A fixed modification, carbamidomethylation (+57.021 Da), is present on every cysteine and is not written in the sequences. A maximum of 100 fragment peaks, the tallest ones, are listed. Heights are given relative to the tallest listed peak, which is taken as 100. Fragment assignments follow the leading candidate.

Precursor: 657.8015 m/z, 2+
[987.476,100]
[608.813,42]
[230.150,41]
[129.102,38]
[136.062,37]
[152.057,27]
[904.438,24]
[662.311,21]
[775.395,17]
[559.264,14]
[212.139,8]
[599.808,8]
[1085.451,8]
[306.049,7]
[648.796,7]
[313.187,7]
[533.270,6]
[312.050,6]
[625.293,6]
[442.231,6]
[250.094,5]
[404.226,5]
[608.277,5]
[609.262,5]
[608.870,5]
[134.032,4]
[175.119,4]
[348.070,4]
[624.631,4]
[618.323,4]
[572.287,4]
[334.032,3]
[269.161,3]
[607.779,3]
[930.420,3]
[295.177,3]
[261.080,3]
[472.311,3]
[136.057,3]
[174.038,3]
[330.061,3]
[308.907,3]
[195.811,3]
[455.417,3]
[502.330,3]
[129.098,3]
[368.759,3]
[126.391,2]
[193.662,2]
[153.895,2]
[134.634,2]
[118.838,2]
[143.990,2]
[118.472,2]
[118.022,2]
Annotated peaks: 175.119 = y1, 404.226 = y3, 533.270 = y4, 662.311 = y5, 775.395 = y6, 904.438 = y7, 1085.451 = y8, 230.150 = b2, 987.476 = y8-H3PO4, 212.139 = b2-H2O, 313.187 = b3-H3PO4, 442.231 = b4-H3PO4, 608.813 = prec-H3PO4++, 648.796 = prec-H2O++
Best match: TKT[Phospho]ELEETQR
Match probability: 99%
Formula: C50H88N15O24P | Precursor error: +1.5 ppm | Matched intensity: 55% | Cleavages seen: 7 of 9 | Neutral mass: 1313.588 Da | Order not fixed by the main ion series: T1-K2, T8-Q9

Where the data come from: The study covers Saccharomyces cerevisiae and Homo sapiens. Conditions of this sample: extract: phosphopeptides (Fe(III)-IMAC enrichment). Spectra from Orbitrap Fusion Lumos.